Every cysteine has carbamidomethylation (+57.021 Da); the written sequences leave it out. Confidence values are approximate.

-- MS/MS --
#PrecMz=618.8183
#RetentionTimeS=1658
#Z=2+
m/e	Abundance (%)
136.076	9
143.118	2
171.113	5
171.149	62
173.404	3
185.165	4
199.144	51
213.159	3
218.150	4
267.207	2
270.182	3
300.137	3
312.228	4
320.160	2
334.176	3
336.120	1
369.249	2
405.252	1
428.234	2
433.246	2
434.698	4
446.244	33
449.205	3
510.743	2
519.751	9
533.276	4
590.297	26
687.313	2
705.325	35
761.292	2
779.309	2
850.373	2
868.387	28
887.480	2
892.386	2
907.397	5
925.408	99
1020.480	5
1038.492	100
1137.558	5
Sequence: VVLGYDGSPMAK
Posterior probability: 0.99
PTMs: none | Formula: C55H89N13O17S | Share of listed intensity explained: 97% | Cleavages seen: 9 of 11 | Protein match: Universal stress proteinc (FEAC_14980, A0A0D8FUD6) | Organism: Ferrimicrobium acidiphilum | Residues the ladder does not order: P9-M10, A11-K12
Fragment matches:
mz,ion
136.076,immonium Y
143.118,internal LG-28
171.113,internal LG
171.149,a2
185.165,internal VL-28
199.144,b2
213.159,internal VL
218.150,y2
270.182,internal VLG
300.137,internal PMA
312.228,b3
334.176,internal LGY
336.120,internal GYD
369.249,b4
428.234,y4-18
433.246,internal VLGY
434.698,y8^2
446.244,y4
449.205,internal LGYD
510.743,y10-18^2
519.751,y10^2
533.276,y5
590.297,y6
687.313,y7-18
705.325,y7
850.373,y8-18
868.387,y8
907.397,y9-18
925.408,y9
1020.480,y10-18
1038.492,y10
1137.558,y11

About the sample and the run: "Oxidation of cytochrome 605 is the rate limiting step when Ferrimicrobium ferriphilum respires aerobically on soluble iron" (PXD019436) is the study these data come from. Sample from Ferrimicrobium acidiphilum DSM 19497. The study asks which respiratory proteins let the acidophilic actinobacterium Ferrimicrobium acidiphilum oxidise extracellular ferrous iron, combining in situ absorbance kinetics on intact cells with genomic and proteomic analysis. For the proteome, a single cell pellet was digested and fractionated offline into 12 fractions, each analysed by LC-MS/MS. Sample conditions: strain: DSM 19497; material: cells. Protein cleavage by trypsin. Acquisition details: instrument Orbitrap Fusion, fragmentation HCD.